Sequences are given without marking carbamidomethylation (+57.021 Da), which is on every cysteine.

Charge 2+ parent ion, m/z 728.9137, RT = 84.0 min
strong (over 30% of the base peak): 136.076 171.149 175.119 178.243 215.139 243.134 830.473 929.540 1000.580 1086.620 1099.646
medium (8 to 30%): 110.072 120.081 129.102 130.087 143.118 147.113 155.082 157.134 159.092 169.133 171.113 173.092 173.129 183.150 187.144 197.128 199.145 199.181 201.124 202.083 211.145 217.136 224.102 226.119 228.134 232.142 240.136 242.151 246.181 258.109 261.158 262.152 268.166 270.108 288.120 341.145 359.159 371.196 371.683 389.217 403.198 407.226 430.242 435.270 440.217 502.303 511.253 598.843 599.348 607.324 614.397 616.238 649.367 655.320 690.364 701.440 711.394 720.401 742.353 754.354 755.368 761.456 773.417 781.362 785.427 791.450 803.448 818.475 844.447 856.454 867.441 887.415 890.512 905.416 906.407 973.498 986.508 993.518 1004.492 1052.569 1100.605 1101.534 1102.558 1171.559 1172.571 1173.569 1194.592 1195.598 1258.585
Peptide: LEQPVVAAFLQNK
Assignment confidence: 90%
Modifications: none
Calculated mass: 1455.8086 Da
Explained intensity: 16%
Bonds covered: 10 of 12
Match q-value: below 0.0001
Measured neutral mass: 1455.813 Da
Residues whose order the peaks leave open: L1-E2, P4-V5
Fragment annotation:
y1: 147.113
y2: 261.158
y3: 389.217
y4: 502.303
y5: 649.367
y6: 720.401
y7: 791.450
y8: 890.512
y10: 1086.620
b2: 243.134
b3: 371.196
y1-H2O: 129.102
y1-NH3: 130.087
a2: 215.139
imm F: 120.081
Likely also present: ESAAVAVESGLIVGR (2+, m/z 729.40): y1 175.119, y2 232.142, b3 288.120, b4 359.159, y6 614.397, y8 830.473, y9 929.540, y10 1000.580, y11 1099.646

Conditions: Taxonomy: Moorella thermoacetica ATCC 39073. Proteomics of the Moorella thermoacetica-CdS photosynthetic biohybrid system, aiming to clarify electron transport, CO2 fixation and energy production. Sample details: strain: ATCC 39073. The digest was prepared with trypsin. Fragmentation: HCD; instrument: Orbitrap Fusion Lumos.